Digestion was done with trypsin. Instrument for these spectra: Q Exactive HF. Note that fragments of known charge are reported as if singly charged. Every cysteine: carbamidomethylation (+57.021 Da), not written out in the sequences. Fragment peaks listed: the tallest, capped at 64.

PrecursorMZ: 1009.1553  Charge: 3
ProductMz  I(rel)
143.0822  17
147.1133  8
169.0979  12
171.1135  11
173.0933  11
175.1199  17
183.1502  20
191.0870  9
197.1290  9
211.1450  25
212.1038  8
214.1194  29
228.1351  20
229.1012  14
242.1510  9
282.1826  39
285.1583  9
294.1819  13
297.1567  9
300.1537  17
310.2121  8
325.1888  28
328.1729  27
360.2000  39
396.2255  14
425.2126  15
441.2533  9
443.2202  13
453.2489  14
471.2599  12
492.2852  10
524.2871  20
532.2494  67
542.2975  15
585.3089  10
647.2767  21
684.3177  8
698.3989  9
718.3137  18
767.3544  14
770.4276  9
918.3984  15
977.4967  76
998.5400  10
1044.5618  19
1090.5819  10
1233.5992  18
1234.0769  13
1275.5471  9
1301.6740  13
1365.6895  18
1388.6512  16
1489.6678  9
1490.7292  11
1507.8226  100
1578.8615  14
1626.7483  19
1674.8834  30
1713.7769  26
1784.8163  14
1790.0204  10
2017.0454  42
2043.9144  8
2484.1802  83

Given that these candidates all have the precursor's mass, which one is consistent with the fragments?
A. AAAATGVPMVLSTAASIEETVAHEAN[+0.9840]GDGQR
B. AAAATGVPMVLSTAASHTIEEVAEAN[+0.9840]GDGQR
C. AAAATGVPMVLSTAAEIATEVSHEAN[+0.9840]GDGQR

Option B. b and y ions that find a matching peak: 15 for A, 19 for B and 14 for C.

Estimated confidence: 99%
Matched peaks: 143.08 [b2], 171.11 [int. VA], 173.09 [int. AT], 175.12 [y1], 197.13 [int. VP], 214.12 [b3], 229.10 [int. PM], 285.16 [b4], 328.17 [int. VPM], 360.20 [y3], 425.21 [b6-H2O], 441.25 [int. PMVL], 443.22 [b6], 524.29 [b7-H2O], 532.25 [y5], 542.30 [b7], 647.28 [y6], 718.31 [y7], 918.40 [y9], 1233.60 [y24-H2O(2+)], 1234.08 [y24-NH3(2+)], 1275.55 [y12], 1388.65 [y13], 1489.67 [y14], 1626.75 [y15], 1713.78 [y16], 1784.82 [y17], 2043.91 [y20], 2484.18 [y24]